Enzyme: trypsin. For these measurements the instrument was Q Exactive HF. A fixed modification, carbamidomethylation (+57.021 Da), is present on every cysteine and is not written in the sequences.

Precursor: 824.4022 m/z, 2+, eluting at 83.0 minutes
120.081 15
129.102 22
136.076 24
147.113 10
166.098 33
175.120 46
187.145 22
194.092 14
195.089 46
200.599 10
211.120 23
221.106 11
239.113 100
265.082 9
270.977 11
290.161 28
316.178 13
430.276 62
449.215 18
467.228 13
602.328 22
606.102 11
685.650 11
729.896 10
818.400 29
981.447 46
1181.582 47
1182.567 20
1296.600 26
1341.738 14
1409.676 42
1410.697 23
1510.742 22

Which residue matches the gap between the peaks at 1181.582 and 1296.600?
A difference of 115.018 is observed; it matches aspartate (D), residue mass 115.027.

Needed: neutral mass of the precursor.
(m/z − 1.00728) × 2 = 1646.790 Da.

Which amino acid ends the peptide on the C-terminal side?
Arginine [R].

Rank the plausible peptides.
HTIDSLYSEGDLAAR
How sure: 0.99
Alternatives: none close

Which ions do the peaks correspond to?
{"136.076": "imm. Y", "175.120": "y(1)", "211.120": "a(2)", "221.106": "b(2)-H2O", "239.113": "b(2)", "430.276": "y(4)", "449.215": "b(4)-H2O", "467.228": "b(4)", "602.328": "y(6)", "818.400": "y(8)", "981.447": "y(9)", "1181.582": "y(11)", "1296.600": "y(12)", "1409.676": "y(13)", "1510.742": "y(14)"}

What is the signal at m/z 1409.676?
The peak at m/z 1409.676 is assigned to y(13), which represents the last 13 residues (IDSLYSEGDLAAR), charge 1+.

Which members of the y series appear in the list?
y1, y4, y6, y8, y9, y11, y12, y13 and y14.

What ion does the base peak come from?
m/z 239.113: b(2), the first 2 residues (HT), charge 1+.

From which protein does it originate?
Nephrocystin 3-like N-terminal domain-containing protein (KXV57_000471, A0A9P8N8D5), residues 1194 to 1208.